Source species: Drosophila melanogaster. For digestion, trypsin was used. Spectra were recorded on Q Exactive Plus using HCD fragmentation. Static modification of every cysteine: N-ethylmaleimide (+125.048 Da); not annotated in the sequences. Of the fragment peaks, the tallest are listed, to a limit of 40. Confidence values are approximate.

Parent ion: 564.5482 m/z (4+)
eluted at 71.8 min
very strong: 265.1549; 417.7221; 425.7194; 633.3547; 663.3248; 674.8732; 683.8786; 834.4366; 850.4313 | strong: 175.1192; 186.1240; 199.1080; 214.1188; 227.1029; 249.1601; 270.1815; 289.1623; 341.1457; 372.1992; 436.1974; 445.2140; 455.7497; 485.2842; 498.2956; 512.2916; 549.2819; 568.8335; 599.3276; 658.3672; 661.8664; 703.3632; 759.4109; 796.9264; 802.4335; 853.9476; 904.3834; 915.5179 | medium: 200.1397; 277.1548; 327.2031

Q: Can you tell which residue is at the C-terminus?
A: Arginine, symbol R.

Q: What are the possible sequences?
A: KIDRYPHLLETPENLM[+15.9949]NR (confident)

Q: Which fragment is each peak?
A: 175.1192 -> y1, 199.1080 -> int. TP, 227.1029 -> int. PE, 289.1623 -> y2, 341.1457 -> int. PEN, 372.1992 -> y3-CH4SO, 436.1974 -> y3, 445.2140 -> y7^2+, 455.7497 -> b7^2+, 485.2842 -> y4-CH4SO, 512.2916 -> b8^2+, 549.2819 -> y4, 568.8335 -> b9^2+, 599.3276 -> y5-CH4SO, 633.3547 -> b10^2+, 658.3672 -> b5-H2O, 663.3248 -> y5, 674.8732 -> b11-H2O^2+, 683.8786 -> b11^2+, 796.9264 -> b13^2+, 853.9476 -> b14^2+

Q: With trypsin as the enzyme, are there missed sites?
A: 2 missed: after K1 and R4.

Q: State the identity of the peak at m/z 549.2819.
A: The identity of the m/z 549.2819 peak is y4: the last 4 residues (LMNR), charge 1+.